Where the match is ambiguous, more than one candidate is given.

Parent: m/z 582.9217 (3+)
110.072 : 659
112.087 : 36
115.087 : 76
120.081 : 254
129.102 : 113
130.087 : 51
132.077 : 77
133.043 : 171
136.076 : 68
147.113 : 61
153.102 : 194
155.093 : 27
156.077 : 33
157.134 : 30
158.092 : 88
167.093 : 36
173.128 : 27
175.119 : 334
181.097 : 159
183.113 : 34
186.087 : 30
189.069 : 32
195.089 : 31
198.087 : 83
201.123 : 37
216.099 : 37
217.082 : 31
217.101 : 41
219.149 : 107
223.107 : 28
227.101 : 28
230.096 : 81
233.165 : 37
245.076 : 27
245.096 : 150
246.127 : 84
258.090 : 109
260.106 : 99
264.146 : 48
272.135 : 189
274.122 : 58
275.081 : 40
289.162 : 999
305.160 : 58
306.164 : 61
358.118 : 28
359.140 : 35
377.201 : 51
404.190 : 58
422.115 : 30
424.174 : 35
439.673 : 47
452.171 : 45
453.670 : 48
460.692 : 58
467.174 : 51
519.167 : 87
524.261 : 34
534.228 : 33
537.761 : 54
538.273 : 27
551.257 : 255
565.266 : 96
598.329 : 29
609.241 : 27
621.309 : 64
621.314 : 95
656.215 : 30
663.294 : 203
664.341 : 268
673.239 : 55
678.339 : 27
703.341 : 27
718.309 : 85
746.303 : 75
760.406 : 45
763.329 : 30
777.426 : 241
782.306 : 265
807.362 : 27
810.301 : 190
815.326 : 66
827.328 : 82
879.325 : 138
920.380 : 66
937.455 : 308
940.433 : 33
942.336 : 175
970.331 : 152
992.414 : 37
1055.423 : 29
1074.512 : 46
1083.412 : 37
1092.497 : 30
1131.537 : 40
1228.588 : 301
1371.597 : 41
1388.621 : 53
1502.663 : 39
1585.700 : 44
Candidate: PM(+15.99)NC(+57.02)PGHC(+57.02)LIFDNR (uncertain, 50%); else PM(+15.99)NC(+57.02)PGHC(+57.02)LLFDNR (uncertain, 50%)
The sequence fits with Ile and with Leu.
Precursor neutral mass: 1745.743 Da
Fragment annotation (best match): 289.162 -> y2, 110.072 -> H immonium, 175.119 -> y1, 937.455 -> y7, 1228.588 -> y10, 664.341 -> y5, 782.306 -> a7, 551.257 -> y4, 120.081 -> F immonium, 777.426 -> y6, 810.301 -> b7, 272.135 -> y2-17, 942.336 -> a8, 133.043 -> C(cam) immonium, 181.097 -> b2-64, 970.331 -> b8, 245.096 -> b2, 258.090 -> internal C(+57.02)P, 158.092 -> y1-17, 519.167 -> b4, 246.127 -> internal C(+57.02)L-28, 230.096 -> internal C(+57.02)P-28, 746.303 -> b7-64, 404.190 -> y3, 274.122 -> internal C(+57.02)L, 673.239 -> b6, 537.761 -> y8^2, 1388.621 -> y11, 1074.512 -> y8, 452.171 -> internal C(+57.02)PGH, 760.406 -> y6-17, 1585.700 -> y13-64, 1371.597 -> y11-17, 217.101 -> a2, 1131.537 -> y9, 275.081 -> internal NC(+57.02), 1502.663 -> y12, 1083.412 -> b9, 112.087 -> R-17 immonium, 167.093 -> internal GH-28, 359.140 -> b3, 524.261 -> internal HC(+57.02)LI, 534.228 -> y4-17, 195.089 -> internal GH, 656.215 -> b6-17, 422.115 -> internal M(+15.99)NC(+57.02), 1055.423 -> a9, 609.241 -> b6-64, 678.339 -> internal PGHC(+57.02)LI

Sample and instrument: The study's record names Spodoptera frugiperda and Trichoplusia ni. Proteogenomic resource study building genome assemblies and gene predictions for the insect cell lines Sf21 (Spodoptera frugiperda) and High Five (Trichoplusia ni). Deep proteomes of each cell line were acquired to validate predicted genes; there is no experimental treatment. Sample conditions: strain: Sf21; material: cells; extract: tryptic peptides, high pH reversed-phase prefractionated; method: MaxQuant Andromeda peak list, HCD FTMS. Protease: trypsin. Where isotope peaks gave a fragment's charge, it was converted to its singly charged m/z.